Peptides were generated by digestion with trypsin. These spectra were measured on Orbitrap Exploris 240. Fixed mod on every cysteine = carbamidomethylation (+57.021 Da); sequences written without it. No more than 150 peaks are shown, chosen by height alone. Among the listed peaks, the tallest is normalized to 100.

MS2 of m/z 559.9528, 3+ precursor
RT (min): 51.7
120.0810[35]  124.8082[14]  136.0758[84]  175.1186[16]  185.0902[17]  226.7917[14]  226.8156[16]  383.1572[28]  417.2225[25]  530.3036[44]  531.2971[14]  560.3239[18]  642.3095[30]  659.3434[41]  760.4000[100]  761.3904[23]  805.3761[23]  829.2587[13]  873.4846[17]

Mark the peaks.
y1: 175.1186
y3: 417.2225
y4: 530.3036
y5: 659.3434
y6: 760.4000
y7: 873.4846
b6: 642.3095
b7: 805.3761
b4-H2O: 383.1572
a2: 185.0902
imm Y: 136.0758

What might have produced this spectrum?
DPSTLQYLTEINQR, 0.99

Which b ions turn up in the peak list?
b6 and b7.

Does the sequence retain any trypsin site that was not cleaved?
None.

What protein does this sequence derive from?
Basic 7S globulin-like (OLEA9_A000462, A0A8S0VLB5), residues 40 to 53.

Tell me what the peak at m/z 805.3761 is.
It is b7 at m/z 805.3761: the first 7 residues (DPSTLQY), charge 1+.